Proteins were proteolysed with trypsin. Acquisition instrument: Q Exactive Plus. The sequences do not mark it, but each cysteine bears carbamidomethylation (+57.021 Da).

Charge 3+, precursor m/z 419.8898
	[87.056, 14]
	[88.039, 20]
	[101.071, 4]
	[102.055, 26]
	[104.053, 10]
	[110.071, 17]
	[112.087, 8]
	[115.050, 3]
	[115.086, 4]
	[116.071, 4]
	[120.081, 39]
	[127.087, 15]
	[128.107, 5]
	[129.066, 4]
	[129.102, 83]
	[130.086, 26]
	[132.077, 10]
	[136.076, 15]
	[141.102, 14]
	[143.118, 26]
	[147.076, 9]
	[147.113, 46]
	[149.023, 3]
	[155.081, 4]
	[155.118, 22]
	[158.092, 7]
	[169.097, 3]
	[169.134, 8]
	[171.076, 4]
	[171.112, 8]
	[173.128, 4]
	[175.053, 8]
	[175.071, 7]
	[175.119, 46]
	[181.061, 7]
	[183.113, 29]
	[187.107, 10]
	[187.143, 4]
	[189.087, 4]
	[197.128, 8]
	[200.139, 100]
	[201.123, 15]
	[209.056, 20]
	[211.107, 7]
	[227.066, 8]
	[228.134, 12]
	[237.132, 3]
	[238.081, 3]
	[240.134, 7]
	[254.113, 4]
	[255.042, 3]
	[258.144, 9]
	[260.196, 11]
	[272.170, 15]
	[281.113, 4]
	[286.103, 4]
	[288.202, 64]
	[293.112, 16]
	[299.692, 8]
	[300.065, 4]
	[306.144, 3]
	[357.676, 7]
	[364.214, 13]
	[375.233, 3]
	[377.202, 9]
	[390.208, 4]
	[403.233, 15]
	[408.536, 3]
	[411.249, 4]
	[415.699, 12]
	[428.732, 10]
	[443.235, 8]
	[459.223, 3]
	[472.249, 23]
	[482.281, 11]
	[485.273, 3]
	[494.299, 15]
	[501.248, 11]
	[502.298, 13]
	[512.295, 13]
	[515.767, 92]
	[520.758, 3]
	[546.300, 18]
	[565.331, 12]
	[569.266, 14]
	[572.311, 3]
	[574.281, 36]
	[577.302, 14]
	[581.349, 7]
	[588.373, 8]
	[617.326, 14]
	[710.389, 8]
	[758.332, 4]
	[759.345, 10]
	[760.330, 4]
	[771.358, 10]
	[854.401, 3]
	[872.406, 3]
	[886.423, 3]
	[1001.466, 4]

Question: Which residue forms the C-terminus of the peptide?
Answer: R (arginine).

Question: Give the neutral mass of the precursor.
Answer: 1256.648 Da, the result of (m/z minus 1.00728) times 3.

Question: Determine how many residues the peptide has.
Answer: The peptide has 11 residues.

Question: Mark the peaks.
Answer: 175.12 is y1 +R, 272.17 is y2 +P, 299.69 is y5^2 +VAR, 364.21 is y6^2 +E, 428.73 is y7^2 +E, 472.25 is y8^2 +S, 515.77 is y9^2 +S, 572.31 is y10^2 +L, 228.13 is b2 +NL, 759.35 is b7, 158.09 is y1-NH3, 411.25 is y3-NH3, 482.28 is y4-NH3, 581.35 is y5-NH3, 710.39 is y6-NH3, 211.11 is b2-NH3, 87.06 is a1, 200.14 is a2, 102.06 is imm. E, 112.09 is imm. R-NH3

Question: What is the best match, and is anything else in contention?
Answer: NLSSEEVARPR
Certainty: 99%
Runners-up: nothing close

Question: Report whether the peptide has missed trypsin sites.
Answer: Missed cleavages: none.

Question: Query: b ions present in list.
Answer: b2 and b7.

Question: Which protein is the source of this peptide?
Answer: SH3-containing GRB2-like protein 3-interacting protein 1 (Sgip1, Q8VD37), residues 167 to 177.

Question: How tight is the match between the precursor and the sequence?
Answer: m/z (calc) = 419.8897; error = +0.2 ppm.